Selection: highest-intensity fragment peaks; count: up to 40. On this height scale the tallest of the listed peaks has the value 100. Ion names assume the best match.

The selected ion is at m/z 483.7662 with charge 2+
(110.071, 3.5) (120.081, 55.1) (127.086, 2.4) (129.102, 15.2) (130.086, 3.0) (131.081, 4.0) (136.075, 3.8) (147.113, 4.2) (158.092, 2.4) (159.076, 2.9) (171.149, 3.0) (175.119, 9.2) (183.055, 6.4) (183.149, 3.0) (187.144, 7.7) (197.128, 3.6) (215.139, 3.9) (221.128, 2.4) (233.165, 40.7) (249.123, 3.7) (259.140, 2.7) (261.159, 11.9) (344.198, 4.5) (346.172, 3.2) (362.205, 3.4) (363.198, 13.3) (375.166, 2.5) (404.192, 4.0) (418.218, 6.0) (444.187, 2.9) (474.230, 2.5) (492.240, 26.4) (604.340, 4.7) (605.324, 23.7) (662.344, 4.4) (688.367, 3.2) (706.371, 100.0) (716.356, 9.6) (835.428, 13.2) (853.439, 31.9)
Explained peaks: 175.119 (y1 +R); 363.198 (y3 +ST); 492.240 (y4 +E); 605.324 (y5 +I); 706.371 (y6 +T); 853.439 (y7 +F); 261.159 (b2 +IF); 362.205 (b3 +T); 158.092 (y1-NH3); 259.140 (y2-NH3); 346.172 (y3-NH3); 474.230 (y4-H2O); 688.367 (y6-H2O); 835.428 (y7-H2O); 418.218 (y7-H2O++); 344.198 (b3-H2O); 233.165 (a2); 187.144 (int TI-CO); 197.128 (int TI-H2O); 215.139 (int TI); 221.128 (int FT-CO); 249.123 (int FT); 120.081 (imm F)
Suggested sequence: IFTIESTR
Match probability: 0.99
Lower-ranked matches: none close
PTMs: none | Elemental formula: C43H71N11O14 | Calculated mass: 965.5182 Da | Precursor error: -0.4 ppm | Backbone bonds with an ion: 6 of 7 | Species: Homo sapiens | Order not fixed by the main ion series: S6-T7

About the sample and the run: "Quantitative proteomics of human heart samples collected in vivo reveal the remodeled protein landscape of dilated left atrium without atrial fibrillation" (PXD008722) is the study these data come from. The analysed material came from Homo sapiens. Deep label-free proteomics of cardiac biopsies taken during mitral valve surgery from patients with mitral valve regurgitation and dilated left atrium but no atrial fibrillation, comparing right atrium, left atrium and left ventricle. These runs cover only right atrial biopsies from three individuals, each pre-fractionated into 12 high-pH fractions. Conditions of this sample: material: right atrium biopsy; clinical group: mitral valve regurgitation; fraction: 4. Digestion was done with trypsin. Mass spectrometer Q Exactive, fragmentation HCD.